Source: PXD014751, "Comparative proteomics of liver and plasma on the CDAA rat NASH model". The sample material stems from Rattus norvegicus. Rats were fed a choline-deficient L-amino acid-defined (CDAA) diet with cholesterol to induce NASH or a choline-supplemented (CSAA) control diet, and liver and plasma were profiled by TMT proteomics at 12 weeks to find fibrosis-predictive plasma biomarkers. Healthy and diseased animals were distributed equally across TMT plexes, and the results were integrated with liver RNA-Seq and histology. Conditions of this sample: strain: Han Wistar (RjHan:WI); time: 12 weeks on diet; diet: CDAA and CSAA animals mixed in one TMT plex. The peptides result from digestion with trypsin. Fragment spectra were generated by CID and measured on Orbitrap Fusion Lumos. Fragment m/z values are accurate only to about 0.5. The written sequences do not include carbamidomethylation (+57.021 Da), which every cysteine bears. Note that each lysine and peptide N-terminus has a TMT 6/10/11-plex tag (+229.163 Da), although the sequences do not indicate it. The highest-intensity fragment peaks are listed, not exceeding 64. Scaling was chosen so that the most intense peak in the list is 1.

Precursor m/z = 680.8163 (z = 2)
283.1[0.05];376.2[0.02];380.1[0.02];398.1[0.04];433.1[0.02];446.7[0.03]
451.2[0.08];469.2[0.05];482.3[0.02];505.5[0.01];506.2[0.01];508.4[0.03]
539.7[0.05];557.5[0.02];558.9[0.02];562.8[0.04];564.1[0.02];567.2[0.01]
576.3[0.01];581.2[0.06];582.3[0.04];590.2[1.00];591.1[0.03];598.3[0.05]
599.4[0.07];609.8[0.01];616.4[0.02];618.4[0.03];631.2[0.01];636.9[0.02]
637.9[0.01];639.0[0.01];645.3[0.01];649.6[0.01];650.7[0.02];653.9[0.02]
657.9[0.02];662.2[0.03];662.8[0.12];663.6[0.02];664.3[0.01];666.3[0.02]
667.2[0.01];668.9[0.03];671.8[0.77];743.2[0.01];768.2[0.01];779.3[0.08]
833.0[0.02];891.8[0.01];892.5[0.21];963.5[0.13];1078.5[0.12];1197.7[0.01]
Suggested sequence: EM(ox)SWIADTY, 99%
Modified residues: oxidation on M2
Precursor error: -2.9 ppm
Share of listed intensity explained: 42%
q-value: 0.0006
Ions assigned:
* 671.8 = parent-H2O++
* 892.5 = b5+
* 963.5 = b6+
* 1078.5 = b7+
* 779.3 = b4+
* 451.2 = y4-H2O+
* 283.1 = y2+
* 469.2 = y4+
* 398.1 = y3+